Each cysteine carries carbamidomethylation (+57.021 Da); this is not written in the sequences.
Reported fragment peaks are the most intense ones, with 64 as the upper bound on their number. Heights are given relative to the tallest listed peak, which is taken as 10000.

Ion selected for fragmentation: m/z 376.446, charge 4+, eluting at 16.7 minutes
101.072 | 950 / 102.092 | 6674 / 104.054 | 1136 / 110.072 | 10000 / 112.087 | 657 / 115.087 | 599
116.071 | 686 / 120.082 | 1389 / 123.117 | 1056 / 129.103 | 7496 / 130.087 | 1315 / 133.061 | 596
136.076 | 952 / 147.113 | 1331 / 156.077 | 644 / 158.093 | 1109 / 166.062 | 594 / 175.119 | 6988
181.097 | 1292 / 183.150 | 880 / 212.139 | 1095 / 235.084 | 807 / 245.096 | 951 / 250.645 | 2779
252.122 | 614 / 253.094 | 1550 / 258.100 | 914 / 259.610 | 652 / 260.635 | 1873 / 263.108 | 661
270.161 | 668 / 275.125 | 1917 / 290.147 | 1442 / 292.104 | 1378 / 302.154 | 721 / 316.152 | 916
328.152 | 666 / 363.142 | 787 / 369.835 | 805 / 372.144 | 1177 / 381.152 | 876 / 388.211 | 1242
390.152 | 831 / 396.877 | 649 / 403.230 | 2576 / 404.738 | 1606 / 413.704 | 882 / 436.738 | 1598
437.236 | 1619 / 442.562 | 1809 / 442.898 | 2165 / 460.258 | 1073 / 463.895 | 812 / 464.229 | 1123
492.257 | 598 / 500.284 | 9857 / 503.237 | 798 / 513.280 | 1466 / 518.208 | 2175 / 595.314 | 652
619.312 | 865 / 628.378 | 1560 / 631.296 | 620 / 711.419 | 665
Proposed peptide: IHHDQPM(+15.99)KPLDR
Certainty: high
Alternative assignments: none in contention
Mods: oxidation on M7; Calculated monoisotopic mass: 1501.7460 Da; Share of listed intensity explained: 54%; Residues whose order the peaks leave open: P6-M7
Peak annotations: imm H 110.072, y4 500.284, y1 175.119, y4++ 250.645, y3 403.230, internal HH 275.125, y7++ isotope 437.236, y7-CH4SO++ 404.738, y7++ 436.738, y5 628.378, internal HD 253.094, y2 290.147, b3 388.211, imm M 104.054, y11+++ isotope 464.229, y1-NH3 158.093, internal PM(+15.99) 245.096, imm Q 101.072, b5++ 316.152, internal HDQ 381.152, internal HHD 390.152, y11+++ 463.895, b4 503.237, y6-CH4SO 711.419, imm R-NH3 112.087, b5 631.296, b4++ 252.122, y8-NH3++ 492.257

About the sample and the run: The sample originates from Homo sapiens. Sample conditions: method: Q Exactive, LC-MS/MS. The enzyme used for digestion was trypsin. Fragmented using HCD.